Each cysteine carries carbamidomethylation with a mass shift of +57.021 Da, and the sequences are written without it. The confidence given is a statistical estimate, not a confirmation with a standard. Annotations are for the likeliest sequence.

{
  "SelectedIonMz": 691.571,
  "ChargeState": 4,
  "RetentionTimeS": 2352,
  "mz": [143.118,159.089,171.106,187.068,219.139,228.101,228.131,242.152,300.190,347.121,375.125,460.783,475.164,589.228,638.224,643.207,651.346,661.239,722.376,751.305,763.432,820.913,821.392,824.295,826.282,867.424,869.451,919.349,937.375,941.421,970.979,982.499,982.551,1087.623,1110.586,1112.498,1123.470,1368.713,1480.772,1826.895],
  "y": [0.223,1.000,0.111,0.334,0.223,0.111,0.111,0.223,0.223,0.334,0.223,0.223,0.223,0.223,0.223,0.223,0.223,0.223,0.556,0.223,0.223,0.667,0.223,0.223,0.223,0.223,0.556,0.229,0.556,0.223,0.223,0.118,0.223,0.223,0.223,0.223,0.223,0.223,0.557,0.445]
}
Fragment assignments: y5 = 651.35; y6 +A = 722.38; y7 +F = 869.45; y8 +L = 982.55; y9 +Q = 1110.59; y12 +IEQ = 1480.77; y13 2+ +C = 820.91; y14 +W = 1826.90; b2 +GE = 187.07; b6 = 661.24; b7 +Y = 824.30; b8 +L = 937.38; b9 +W = 1123.47; QL internal = 242.15; ETDE internal = 475.16; imm. W = 159.09
Suggested sequence: GETDEEYLWCIEQQLFAFKDNK, probability 99%
Elemental formula: C124H179N29O41S; Theoretical neutral mass: 2762.2534 Da; Share of listed intensity explained: 56%; Cleavages seen: 11 of 21

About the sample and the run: Sample details: organism: Schwanniomyces etchellsii; strain: CECT 11406; material: yeast cells. Enzyme: trypsin. The mass spectrometer was TripleTOF 6600+.